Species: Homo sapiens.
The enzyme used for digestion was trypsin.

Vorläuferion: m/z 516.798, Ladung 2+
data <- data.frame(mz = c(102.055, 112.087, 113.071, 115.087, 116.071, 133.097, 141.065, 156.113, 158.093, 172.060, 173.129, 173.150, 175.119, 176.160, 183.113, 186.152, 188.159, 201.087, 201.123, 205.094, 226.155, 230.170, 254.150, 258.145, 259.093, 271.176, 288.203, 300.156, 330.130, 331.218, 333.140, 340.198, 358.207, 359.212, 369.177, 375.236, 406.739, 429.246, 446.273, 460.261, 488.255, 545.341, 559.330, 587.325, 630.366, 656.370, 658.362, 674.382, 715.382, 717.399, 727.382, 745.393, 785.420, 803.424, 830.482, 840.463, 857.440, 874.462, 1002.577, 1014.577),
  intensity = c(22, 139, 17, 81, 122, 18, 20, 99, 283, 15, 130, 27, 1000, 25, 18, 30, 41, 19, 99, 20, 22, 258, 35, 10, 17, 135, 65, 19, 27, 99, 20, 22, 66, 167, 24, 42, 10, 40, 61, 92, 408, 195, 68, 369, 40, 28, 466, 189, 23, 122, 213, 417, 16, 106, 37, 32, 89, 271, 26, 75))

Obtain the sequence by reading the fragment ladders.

The precursor appears at m/z 516.798 with charge 2+; its neutral mass is 1031.581 Da.

Stepping through the y ions from the C-terminus, beginning from water plus a proton (19.018):
y1 175.119: +156.101 = R
y2 288.203: +113.084 = L/I
y3 375.236: +87.033 = S
y4 446.273: +71.037 = A
y5 545.341: +99.068 = V
y6 674.382: +129.041 = E
From the end of the y ladder to the whole peptide (MH+): 358.21 = E with the terminal +229.16

The b-ion series, read from the N-terminus, with a start of 1.007 (one proton):
b1 359.212: +358.205 = E with the terminal +229.16
b2 488.255: +129.043 = E
b3 587.325: +99.070 = V
b4 658.362: +71.037 = A
b5 745.393: +87.031 = S
Taking water and the last b ion from MH+ leaves 269.19 = a gap (could be L/I + R, in either order)

The match is (+229.16)-EEVASLR (calculated mass 1031.581 Da). The mass differences alone cannot distinguish L from I.

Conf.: 0.99
Assigned peaks: 175.119 y1 | 658.362 b4 | 745.393 b5 | 488.255 b2 | 587.325 b3 | 158.093 y1-NH3 | 230.170 whole tag | 727.382 b5-H2O | 545.341 y5 | 674.382 y6 | 359.212 b1 | 112.087 R-NH3 immonium | 271.176 y2-NH3 | 173.129 int. SL-CO | 717.399 a5 | 201.123 int. SL | 331.218 a1 | 460.261 a2 | 559.330 a3 | 358.207 y3-NH3 | 288.203 y2 | 446.273 y4 | 375.236 y3 | 429.246 y4-NH3 | 630.366 a4 | 840.463 b6-H2O | 656.370 y6-H2O | 102.055 E immonium | 300.156 int. EVA | 183.113 int. SL-H2O | 258.145 int. VAS